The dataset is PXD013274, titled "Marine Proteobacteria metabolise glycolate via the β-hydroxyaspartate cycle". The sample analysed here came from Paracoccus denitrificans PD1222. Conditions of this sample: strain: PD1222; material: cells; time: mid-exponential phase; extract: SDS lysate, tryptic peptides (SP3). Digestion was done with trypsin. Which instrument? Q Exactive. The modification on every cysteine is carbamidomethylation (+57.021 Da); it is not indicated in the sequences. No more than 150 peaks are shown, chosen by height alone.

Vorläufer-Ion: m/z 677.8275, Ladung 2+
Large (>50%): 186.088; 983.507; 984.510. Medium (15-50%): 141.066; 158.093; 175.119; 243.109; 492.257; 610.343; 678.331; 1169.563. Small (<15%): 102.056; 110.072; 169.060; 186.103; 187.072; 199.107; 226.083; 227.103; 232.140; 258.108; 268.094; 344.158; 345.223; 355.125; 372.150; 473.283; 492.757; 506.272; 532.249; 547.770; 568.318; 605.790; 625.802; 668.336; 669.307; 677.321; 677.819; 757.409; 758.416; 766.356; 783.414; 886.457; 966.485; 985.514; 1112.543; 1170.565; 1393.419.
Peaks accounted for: y1 = 175.119 | y3 = 345.223 | y4 = 473.283 | y5 = 610.343 | y6 = 757.409 | y7 = 886.457 | y8 = 983.507 | y8 2+ = 492.257 | y9 = 1112.543 | y10 = 1169.563 | b2 = 186.088 | b3 = 243.109 | b4 = 372.150 | y8-NH3 = 966.485 | y9-H2O 2+ = 547.770 | b2-NH3 = 169.060 | b3-NH3 = 226.083 | b4-NH3 = 355.125 | a2 = 158.093 | a4 = 344.158 | int GE = 187.072 | int EP-CO = 199.107 | int EP = 227.103 | int AGE = 258.108 | immonium E = 102.056 | immonium H = 110.072 | y8 2+ isotope = 492.757 | y6 isotope = 758.416 | y8 isotope = 984.510 | y8 2nd isotope = 985.514 | y10 isotope = 1170.565
Best match: NAGEPEFHQAVR
Est. probability: 99%
Elemental formula: C58H87N19O19; Share of listed intensity explained: 83%; Bonds covered: 9 of 11; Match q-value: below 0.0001; Protein match: Glutamate dehydrogenase (Pden_3872, A1B8U4); Taxon: Paracoccus denitrificans; Neutral mass: 1353.640 Da; Residues whose order the peaks leave open: N1-A2, A10-V11